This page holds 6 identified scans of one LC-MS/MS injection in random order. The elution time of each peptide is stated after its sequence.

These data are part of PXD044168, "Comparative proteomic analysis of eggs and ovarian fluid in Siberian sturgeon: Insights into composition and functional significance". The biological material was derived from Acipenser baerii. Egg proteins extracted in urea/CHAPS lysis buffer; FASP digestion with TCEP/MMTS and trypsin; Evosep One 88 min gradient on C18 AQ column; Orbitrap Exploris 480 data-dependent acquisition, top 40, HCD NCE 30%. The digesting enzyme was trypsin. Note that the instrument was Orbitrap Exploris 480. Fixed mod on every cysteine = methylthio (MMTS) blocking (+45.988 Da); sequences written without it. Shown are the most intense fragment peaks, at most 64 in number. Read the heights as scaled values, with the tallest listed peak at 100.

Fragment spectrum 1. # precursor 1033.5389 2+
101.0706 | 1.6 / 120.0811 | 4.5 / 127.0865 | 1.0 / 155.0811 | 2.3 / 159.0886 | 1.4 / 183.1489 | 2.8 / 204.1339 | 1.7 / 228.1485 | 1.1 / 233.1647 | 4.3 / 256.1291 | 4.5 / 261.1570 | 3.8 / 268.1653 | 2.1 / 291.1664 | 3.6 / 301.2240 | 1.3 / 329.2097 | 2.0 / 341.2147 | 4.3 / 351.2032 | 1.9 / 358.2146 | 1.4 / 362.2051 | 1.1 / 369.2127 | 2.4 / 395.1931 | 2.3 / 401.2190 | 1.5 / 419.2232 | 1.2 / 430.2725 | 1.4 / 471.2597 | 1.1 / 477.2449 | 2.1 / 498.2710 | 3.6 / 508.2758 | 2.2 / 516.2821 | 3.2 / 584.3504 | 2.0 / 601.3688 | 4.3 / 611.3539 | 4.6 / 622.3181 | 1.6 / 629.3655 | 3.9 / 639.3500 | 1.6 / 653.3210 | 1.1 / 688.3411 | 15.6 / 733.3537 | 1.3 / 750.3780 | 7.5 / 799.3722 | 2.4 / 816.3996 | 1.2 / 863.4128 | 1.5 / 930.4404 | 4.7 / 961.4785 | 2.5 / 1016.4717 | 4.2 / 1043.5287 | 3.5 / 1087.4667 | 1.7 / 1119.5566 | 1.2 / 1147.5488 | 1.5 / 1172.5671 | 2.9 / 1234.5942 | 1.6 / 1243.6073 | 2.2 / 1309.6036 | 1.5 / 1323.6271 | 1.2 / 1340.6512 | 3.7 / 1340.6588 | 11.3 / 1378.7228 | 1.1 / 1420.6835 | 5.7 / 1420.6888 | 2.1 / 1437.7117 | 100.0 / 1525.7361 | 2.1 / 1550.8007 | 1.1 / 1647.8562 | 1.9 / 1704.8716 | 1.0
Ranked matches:
* FLTGPLPPAEINQPNWSGK (0.99)
Fragment assignments:
101.0706 | 1.6 "Imm-Q" / 120.0811 | 4.5 "Imm-F" / 127.0865 | 1.0 "internal GP-CO" / 155.0811 | 2.3 "internal GP" / 159.0886 | 1.4 "n/a" / 183.1489 | 2.8 "n/a" / 204.1339 | 1.7 "y2" / 228.1485 | 1.1 "n/a" / 233.1647 | 4.3 "a2" / 256.1291 | 4.5 "internal TGP" / 261.1570 | 3.8 "b2" / 268.1653 | 2.1 "internal GPL" / 291.1664 | 3.6 "y3" / 301.2240 | 1.3 "n/a" / 329.2097 | 2.0 "n/a" / 341.2147 | 4.3 "n/a" / 351.2032 | 1.9 "n/a" / 358.2146 | 1.4 "n/a" / 362.2051 | 1.1 "b3" / 369.2127 | 2.4 "internal LTGP" / 395.1931 | 2.3 "internal PPAE" / 401.2190 | 1.5 "b4-H2O" / 419.2232 | 1.2 "n/a" / 430.2725 | 1.4 "n/a" / 471.2597 | 1.1 "n/a" / 477.2449 | 2.1 "y4" / 498.2710 | 3.6 "b5-H2O" / 508.2758 | 2.2 "internal PPAEI" / 516.2821 | 3.2 "b5" / 584.3504 | 2.0 "n/a" / 601.3688 | 4.3 "a6" / 611.3539 | 4.6 "b6-H2O" / 622.3181 | 1.6 "internal PPAEIN" / 629.3655 | 3.9 "b6" / 639.3500 | 1.6 "n/a" / 653.3210 | 1.1 "internal PAEINQ" / 688.3411 | 15.6 "y6" / 733.3537 | 1.3 "n/a" / 750.3780 | 7.5 "n/a" / 799.3722 | 2.4 "y7-NH3" / 816.3996 | 1.2 "y7" / 863.4128 | 1.5 "n/a" / 930.4404 | 4.7 "y8" / 961.4785 | 2.5 "n/a" / 1016.4717 | 4.2 "n/a" / 1043.5287 | 3.5 "y9" / 1087.4667 | 1.7 "n/a" / 1119.5566 | 1.2 "n/a" / 1147.5488 | 1.5 "n/a" / 1172.5671 | 2.9 "y10" / 1234.5942 | 1.6 "n/a" / 1243.6073 | 2.2 "y11" / 1309.6036 | 1.5 "n/a" / 1323.6271 | 1.2 "y12-NH3" / 1340.6512 | 3.7 "n/a" / 1340.6588 | 11.3 "y12" / 1378.7228 | 1.1 "n/a" / 1420.6835 | 5.7 "y13-NH3" / 1420.6888 | 2.1 "n/a" / 1437.7117 | 100.0 "y13" / 1525.7361 | 2.1 "n/a" / 1550.8007 | 1.1 "y14" / 1647.8562 | 1.9 "y15" / 1704.8716 | 1.0 "y16"
Eluted at 60.6 min

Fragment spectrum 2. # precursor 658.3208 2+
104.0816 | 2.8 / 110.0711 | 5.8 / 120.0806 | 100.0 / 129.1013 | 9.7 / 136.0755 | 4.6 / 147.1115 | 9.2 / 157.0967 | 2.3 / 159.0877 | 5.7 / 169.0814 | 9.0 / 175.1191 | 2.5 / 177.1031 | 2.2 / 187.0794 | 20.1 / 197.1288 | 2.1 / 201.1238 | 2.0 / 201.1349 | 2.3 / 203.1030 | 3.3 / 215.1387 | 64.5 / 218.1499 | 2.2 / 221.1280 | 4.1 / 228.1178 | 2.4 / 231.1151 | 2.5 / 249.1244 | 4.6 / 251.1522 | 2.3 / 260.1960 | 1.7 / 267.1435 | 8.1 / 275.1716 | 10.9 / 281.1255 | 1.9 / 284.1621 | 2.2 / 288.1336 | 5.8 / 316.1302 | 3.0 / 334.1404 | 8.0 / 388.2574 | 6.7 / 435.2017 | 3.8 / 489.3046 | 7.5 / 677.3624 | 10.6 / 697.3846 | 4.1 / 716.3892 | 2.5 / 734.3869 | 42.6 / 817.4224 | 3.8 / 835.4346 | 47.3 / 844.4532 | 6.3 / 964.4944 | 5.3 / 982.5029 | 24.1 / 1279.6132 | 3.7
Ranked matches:
* EGFFTGGMTLGAK (0.99)
Fragment assignments:
104.0816 | 2.8 "n/a" / 110.0711 | 5.8 "n/a" / 120.0806 | 100.0 "Imm-F" / 129.1013 | 9.7 "y1-H2O" / 136.0755 | 4.6 "n/a" / 147.1115 | 9.2 "y1" / 157.0967 | 2.3 "n/a" / 159.0877 | 5.7 "n/a" / 169.0814 | 9.0 "n/a" / 175.1191 | 2.5 "n/a" / 177.1031 | 2.2 "n/a" / 187.0794 | 20.1 "n/a" / 197.1288 | 2.1 "internal TL-H2O" / 201.1238 | 2.0 "y2-NH3" / 201.1349 | 2.3 "n/a" / 203.1030 | 3.3 "n/a" / 215.1387 | 64.5 "internal TL" / 218.1499 | 2.2 "y2" / 221.1280 | 4.1 "internal FT-CO" / 228.1178 | 2.4 "n/a" / 231.1151 | 2.5 "internal FT-H2O" / 249.1244 | 4.6 "internal FT" / 251.1522 | 2.3 "n/a" / 260.1960 | 1.7 "n/a" / 267.1435 | 8.1 "n/a" / 275.1716 | 10.9 "y3" / 281.1255 | 1.9 "n/a" / 284.1621 | 2.2 "n/a" / 288.1336 | 5.8 "n/a" / 316.1302 | 3.0 "b3-H2O" / 334.1404 | 8.0 "b3" / 388.2574 | 6.7 "y4" / 435.2017 | 3.8 "n/a" / 489.3046 | 7.5 "y5" / 677.3624 | 10.6 "y7" / 697.3846 | 4.1 "n/a" / 716.3892 | 2.5 "n/a" / 734.3869 | 42.6 "y8" / 817.4224 | 3.8 "y9-H2O" / 835.4346 | 47.3 "y9" / 844.4532 | 6.3 "n/a" / 964.4944 | 5.3 "y10-H2O" / 982.5029 | 24.1 "y10" / 1279.6132 | 3.7 "n/a"
Eluted at 58.1 min

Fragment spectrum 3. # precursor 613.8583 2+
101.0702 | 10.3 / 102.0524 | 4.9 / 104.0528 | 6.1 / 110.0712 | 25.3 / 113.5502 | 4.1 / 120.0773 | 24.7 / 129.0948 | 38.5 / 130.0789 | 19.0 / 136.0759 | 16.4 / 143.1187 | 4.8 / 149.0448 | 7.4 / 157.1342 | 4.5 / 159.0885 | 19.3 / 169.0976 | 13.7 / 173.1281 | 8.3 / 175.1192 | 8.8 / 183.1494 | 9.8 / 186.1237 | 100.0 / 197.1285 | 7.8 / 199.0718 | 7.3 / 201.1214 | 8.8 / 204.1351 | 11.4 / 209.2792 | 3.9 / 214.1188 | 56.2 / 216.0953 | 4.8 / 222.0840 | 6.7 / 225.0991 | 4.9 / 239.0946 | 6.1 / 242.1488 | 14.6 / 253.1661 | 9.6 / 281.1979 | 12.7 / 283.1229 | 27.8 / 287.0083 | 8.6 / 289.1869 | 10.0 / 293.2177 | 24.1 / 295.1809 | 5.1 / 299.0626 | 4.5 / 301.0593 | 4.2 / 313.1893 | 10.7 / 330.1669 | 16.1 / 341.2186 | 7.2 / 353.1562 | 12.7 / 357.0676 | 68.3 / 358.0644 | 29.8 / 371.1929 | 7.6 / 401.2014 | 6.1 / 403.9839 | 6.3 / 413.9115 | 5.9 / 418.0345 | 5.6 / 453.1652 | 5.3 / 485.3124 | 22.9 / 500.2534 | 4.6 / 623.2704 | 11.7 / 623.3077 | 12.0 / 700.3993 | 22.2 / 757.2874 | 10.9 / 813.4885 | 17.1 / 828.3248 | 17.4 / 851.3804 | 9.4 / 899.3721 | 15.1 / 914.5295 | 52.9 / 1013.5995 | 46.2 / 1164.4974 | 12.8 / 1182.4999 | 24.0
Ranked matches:
* NVVTLTNPVAAK (0.99)
Fragment assignments:
101.0702 | 10.3 "n/a" / 102.0524 | 4.9 "n/a" / 104.0528 | 6.1 "n/a" / 110.0712 | 25.3 "n/a" / 113.5502 | 4.1 "n/a" / 120.0773 | 24.7 "n/a" / 129.0948 | 38.5 "n/a" / 130.0789 | 19.0 "n/a" / 136.0759 | 16.4 "n/a" / 143.1187 | 4.8 "n/a" / 149.0448 | 7.4 "n/a" / 157.1342 | 4.5 "n/a" / 159.0885 | 19.3 "n/a" / 169.0976 | 13.7 "n/a" / 173.1281 | 8.3 "n/a" / 175.1192 | 8.8 "n/a" / 183.1494 | 9.8 "n/a" / 186.1237 | 100.0 "a2" / 197.1285 | 7.8 "n/a" / 199.0718 | 7.3 "n/a" / 201.1214 | 8.8 "y2-NH3" / 204.1351 | 11.4 "n/a" / 209.2792 | 3.9 "n/a" / 214.1188 | 56.2 "b2" / 216.0953 | 4.8 "n/a" / 222.0840 | 6.7 "n/a" / 225.0991 | 4.9 "n/a" / 239.0946 | 6.1 "n/a" / 242.1488 | 14.6 "internal VAA" / 253.1661 | 9.6 "n/a" / 281.1979 | 12.7 "n/a" / 283.1229 | 27.8 "n/a" / 287.0083 | 8.6 "n/a" / 289.1869 | 10.0 "y3" / 293.2177 | 24.1 "n/a" / 295.1809 | 5.1 "b3-H2O" / 299.0626 | 4.5 "n/a" / 301.0593 | 4.2 "n/a" / 313.1893 | 10.7 "b3" / 330.1669 | 16.1 "n/a" / 341.2186 | 7.2 "n/a" / 353.1562 | 12.7 "n/a" / 357.0676 | 68.3 "n/a" / 358.0644 | 29.8 "n/a" / 371.1929 | 7.6 "n/a" / 401.2014 | 6.1 "n/a" / 403.9839 | 6.3 "n/a" / 413.9115 | 5.9 "n/a" / 418.0345 | 5.6 "n/a" / 453.1652 | 5.3 "n/a" / 485.3124 | 22.9 "y5" / 500.2534 | 4.6 "n/a" / 623.2704 | 11.7 "n/a" / 623.3077 | 12.0 "n/a" / 700.3993 | 22.2 "y7" / 757.2874 | 10.9 "n/a" / 813.4885 | 17.1 "y8" / 828.3248 | 17.4 "n/a" / 851.3804 | 9.4 "n/a" / 899.3721 | 15.1 "n/a" / 914.5295 | 52.9 "y9" / 1013.5995 | 46.2 "y10" / 1164.4974 | 12.8 "n/a" / 1182.4999 | 24.0 "n/a"
Eluted at 35.3 min

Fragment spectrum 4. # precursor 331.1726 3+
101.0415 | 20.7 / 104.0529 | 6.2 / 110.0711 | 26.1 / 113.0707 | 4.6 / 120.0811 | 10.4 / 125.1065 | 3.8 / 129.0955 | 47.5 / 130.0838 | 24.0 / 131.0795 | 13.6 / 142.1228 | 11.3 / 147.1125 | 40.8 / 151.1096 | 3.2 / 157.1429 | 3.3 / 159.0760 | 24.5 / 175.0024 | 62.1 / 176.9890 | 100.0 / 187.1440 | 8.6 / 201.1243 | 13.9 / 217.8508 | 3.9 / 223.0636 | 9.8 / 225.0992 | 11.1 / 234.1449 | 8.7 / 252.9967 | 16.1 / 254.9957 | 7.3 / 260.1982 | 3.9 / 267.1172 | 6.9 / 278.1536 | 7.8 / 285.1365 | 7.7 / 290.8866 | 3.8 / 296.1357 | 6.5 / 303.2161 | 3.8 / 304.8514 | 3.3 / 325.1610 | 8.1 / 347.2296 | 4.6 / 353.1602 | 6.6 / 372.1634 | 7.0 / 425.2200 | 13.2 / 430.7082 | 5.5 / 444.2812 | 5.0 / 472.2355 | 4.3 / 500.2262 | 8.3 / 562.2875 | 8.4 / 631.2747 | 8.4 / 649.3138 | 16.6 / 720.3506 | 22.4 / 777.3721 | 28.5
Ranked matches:
* LTGASHFMK (0.99)
Fragment assignments:
101.0415 | 20.7 "n/a" / 104.0529 | 6.2 "Imm-M" / 110.0711 | 26.1 "Imm-H" / 113.0707 | 4.6 "n/a" / 120.0811 | 10.4 "Imm-F" / 125.1065 | 3.8 "n/a" / 129.0955 | 47.5 "n/a" / 130.0838 | 24.0 "y1-NH3" / 131.0795 | 13.6 "n/a" / 142.1228 | 11.3 "n/a" / 147.1125 | 40.8 "y1" / 151.1096 | 3.2 "n/a" / 157.1429 | 3.3 "n/a" / 159.0760 | 24.5 "n/a" / 175.0024 | 62.1 "n/a" / 176.9890 | 100.0 "n/a" / 187.1440 | 8.6 "a2" / 201.1243 | 13.9 "n/a" / 217.8508 | 3.9 "n/a" / 223.0636 | 9.8 "n/a" / 225.0992 | 11.1 "n/a" / 234.1449 | 8.7 "n/a" / 252.9967 | 16.1 "n/a" / 254.9957 | 7.3 "n/a" / 260.1982 | 3.9 "n/a" / 267.1172 | 6.9 "n/a" / 278.1536 | 7.8 "y2" / 285.1365 | 7.7 "n/a" / 290.8866 | 3.8 "n/a" / 296.1357 | 6.5 "internal ASH" / 303.2161 | 3.8 "n/a" / 304.8514 | 3.3 "n/a" / 325.1610 | 8.1 "y5^2+" / 347.2296 | 4.6 "n/a" / 353.1602 | 6.6 "internal GASH" / 372.1634 | 7.0 "n/a" / 425.2200 | 13.2 "y3" / 430.7082 | 5.5 "y8-H2O^2+" / 444.2812 | 5.0 "n/a" / 472.2355 | 4.3 "n/a" / 500.2262 | 8.3 "n/a" / 562.2875 | 8.4 "n/a" / 631.2747 | 8.4 "n/a" / 649.3138 | 16.6 "y5" / 720.3506 | 22.4 "y6" / 777.3721 | 28.5 "y7"
Eluted at 14.6 min

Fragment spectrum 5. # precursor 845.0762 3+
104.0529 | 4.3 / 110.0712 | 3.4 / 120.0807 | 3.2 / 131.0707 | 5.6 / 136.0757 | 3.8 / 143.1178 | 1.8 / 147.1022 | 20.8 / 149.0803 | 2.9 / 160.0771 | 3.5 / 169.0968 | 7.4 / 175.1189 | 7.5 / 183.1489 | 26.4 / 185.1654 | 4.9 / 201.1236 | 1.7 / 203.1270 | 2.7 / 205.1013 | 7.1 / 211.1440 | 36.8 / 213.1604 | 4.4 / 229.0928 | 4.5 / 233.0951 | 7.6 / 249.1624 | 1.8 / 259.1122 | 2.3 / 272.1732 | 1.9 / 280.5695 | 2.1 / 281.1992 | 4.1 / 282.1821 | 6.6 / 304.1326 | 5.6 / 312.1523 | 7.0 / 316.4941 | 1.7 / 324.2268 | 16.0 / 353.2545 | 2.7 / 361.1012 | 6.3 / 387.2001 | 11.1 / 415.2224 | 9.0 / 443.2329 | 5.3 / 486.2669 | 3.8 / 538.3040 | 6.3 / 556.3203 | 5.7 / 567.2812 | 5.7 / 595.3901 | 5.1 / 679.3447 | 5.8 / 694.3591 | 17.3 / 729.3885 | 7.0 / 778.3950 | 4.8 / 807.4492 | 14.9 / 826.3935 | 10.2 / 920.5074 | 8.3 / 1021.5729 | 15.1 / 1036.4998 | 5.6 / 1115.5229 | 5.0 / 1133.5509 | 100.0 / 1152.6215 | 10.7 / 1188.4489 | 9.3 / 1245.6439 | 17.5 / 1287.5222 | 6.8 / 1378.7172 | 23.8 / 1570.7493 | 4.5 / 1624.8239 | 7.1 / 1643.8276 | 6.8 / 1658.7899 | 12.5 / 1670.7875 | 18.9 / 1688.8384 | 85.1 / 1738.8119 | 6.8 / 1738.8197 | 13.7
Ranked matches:
* APLVNNWPCNPEMTLIAHVPDR (0.99)
Fragment assignments:
104.0529 | 4.3 "Imm-M" / 110.0712 | 3.4 "Imm-H" / 120.0807 | 3.2 "n/a" / 131.0707 | 5.6 "n/a" / 136.0757 | 3.8 "n/a" / 143.1178 | 1.8 "n/a" / 147.1022 | 20.8 "n/a" / 149.0803 | 2.9 "n/a" / 160.0771 | 3.5 "n/a" / 169.0968 | 7.4 "b2" / 175.1189 | 7.5 "y1" / 183.1489 | 26.4 "n/a" / 185.1654 | 4.9 "n/a" / 201.1236 | 1.7 "n/a" / 203.1270 | 2.7 "n/a" / 205.1013 | 7.1 "n/a" / 211.1440 | 36.8 "n/a" / 213.1604 | 4.4 "n/a" / 229.0928 | 4.5 "n/a" / 233.0951 | 7.6 "n/a" / 249.1624 | 1.8 "n/a" / 259.1122 | 2.3 "n/a" / 272.1732 | 1.9 "n/a" / 280.5695 | 2.1 "n/a" / 281.1992 | 4.1 "n/a" / 282.1821 | 6.6 "b3" / 304.1326 | 5.6 "n/a" / 312.1523 | 7.0 "n/a" / 316.4941 | 1.7 "n/a" / 324.2268 | 16.0 "n/a" / 353.2545 | 2.7 "n/a" / 361.1012 | 6.3 "n/a" / 387.2001 | 11.1 "y3" / 415.2224 | 9.0 "n/a" / 443.2329 | 5.3 "n/a" / 486.2669 | 3.8 "y4" / 538.3040 | 6.3 "n/a" / 556.3203 | 5.7 "n/a" / 567.2812 | 5.7 "n/a" / 595.3901 | 5.1 "n/a" / 679.3447 | 5.8 "n/a" / 694.3591 | 17.3 "y6" / 729.3885 | 7.0 "n/a" / 778.3950 | 4.8 "b7-NH3" / 807.4492 | 14.9 "y7" / 826.3935 | 10.2 "n/a" / 920.5074 | 8.3 "n/a" / 1021.5729 | 15.1 "y9" / 1036.4998 | 5.6 "n/a" / 1115.5229 | 5.0 "n/a" / 1133.5509 | 100.0 "n/a" / 1152.6215 | 10.7 "y10" / 1188.4489 | 9.3 "n/a" / 1245.6439 | 17.5 "n/a" / 1287.5222 | 6.8 "n/a" / 1378.7172 | 23.8 "y12" / 1570.7493 | 4.5 "n/a" / 1624.8239 | 7.1 "n/a" / 1643.8276 | 6.8 "n/a" / 1658.7899 | 12.5 "n/a" / 1670.7875 | 18.9 "n/a" / 1688.8384 | 85.1 "n/a" / 1738.8119 | 6.8 "y15" / 1738.8197 | 13.7 "n/a"
Probable co-eluting peptide: MTPILPDSTDMNILK/2 at m/z 844.93, with b2 233.0951, b4 443.2329, b5 556.3203, y9 1036.4998, y10 1133.5509
Eluted at 81.7 min

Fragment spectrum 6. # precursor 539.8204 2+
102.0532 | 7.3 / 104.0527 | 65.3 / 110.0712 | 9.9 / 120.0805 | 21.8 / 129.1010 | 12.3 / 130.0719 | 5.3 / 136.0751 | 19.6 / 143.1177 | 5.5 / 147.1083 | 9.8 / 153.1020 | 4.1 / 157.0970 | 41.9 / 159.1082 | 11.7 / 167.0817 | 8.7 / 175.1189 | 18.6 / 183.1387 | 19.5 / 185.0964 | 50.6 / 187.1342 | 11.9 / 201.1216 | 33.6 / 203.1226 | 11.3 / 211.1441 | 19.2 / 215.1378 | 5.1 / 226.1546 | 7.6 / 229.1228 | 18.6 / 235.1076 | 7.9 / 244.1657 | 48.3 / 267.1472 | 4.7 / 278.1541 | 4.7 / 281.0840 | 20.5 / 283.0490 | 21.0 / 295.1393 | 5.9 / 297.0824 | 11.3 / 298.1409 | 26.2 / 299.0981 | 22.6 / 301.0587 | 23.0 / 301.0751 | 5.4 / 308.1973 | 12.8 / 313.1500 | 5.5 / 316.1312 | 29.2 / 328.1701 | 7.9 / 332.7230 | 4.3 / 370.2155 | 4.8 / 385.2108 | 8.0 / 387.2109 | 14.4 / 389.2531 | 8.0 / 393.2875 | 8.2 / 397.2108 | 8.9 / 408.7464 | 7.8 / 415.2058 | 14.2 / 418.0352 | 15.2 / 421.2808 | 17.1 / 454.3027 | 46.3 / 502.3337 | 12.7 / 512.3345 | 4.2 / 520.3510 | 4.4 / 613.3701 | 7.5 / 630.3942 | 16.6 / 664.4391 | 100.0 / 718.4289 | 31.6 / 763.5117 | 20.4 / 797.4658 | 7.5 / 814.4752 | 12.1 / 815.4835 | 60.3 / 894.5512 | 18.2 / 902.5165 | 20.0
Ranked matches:
* SPMVPLPLPK (0.99)
Fragment assignments:
102.0532 | 7.3 "n/a" / 104.0527 | 65.3 "Imm-M" / 110.0712 | 9.9 "n/a" / 120.0805 | 21.8 "n/a" / 129.1010 | 12.3 "y1-H2O" / 130.0719 | 5.3 "n/a" / 136.0751 | 19.6 "n/a" / 143.1177 | 5.5 "n/a" / 147.1083 | 9.8 "n/a" / 153.1020 | 4.1 "n/a" / 157.0970 | 41.9 "a2" / 159.1082 | 11.7 "n/a" / 167.0817 | 8.7 "b2-H2O" / 175.1189 | 18.6 "n/a" / 183.1387 | 19.5 "n/a" / 185.0964 | 50.6 "n/a" / 187.1342 | 11.9 "n/a" / 201.1216 | 33.6 "n/a" / 203.1226 | 11.3 "n/a" / 211.1441 | 19.2 "n/a" / 215.1378 | 5.1 "n/a" / 226.1546 | 7.6 "y2-H2O" / 229.1228 | 18.6 "n/a" / 235.1076 | 7.9 "n/a" / 244.1657 | 48.3 "y2" / 267.1472 | 4.7 "n/a" / 278.1541 | 4.7 "n/a" / 281.0840 | 20.5 "n/a" / 283.0490 | 21.0 "n/a" / 295.1393 | 5.9 "n/a" / 297.0824 | 11.3 "n/a" / 298.1409 | 26.2 "n/a" / 299.0981 | 22.6 "n/a" / 301.0587 | 23.0 "n/a" / 301.0751 | 5.4 "n/a" / 308.1973 | 12.8 "internal PLP" / 313.1500 | 5.5 "n/a" / 316.1312 | 29.2 "b3" / 328.1701 | 7.9 "internal PMV" / 332.7230 | 4.3 "y6^2+" / 370.2155 | 4.8 "n/a" / 385.2108 | 8.0 "n/a" / 387.2109 | 14.4 "n/a" / 389.2531 | 8.0 "n/a" / 393.2875 | 8.2 "n/a" / 397.2108 | 8.9 "n/a" / 408.7464 | 7.8 "n/a" / 415.2058 | 14.2 "b4" / 418.0352 | 15.2 "n/a" / 421.2808 | 17.1 "internal PLPL" / 454.3027 | 46.3 "y4" / 502.3337 | 12.7 "n/a" / 512.3345 | 4.2 "n/a" / 520.3510 | 4.4 "n/a" / 613.3701 | 7.5 "n/a" / 630.3942 | 16.6 "n/a" / 664.4391 | 100.0 "y6" / 718.4289 | 31.6 "n/a" / 763.5117 | 20.4 "y7" / 797.4658 | 7.5 "n/a" / 814.4752 | 12.1 "n/a" / 815.4835 | 60.3 "n/a" / 894.5512 | 18.2 "y8" / 902.5165 | 20.0 "n/a"
Eluted at 54.8 min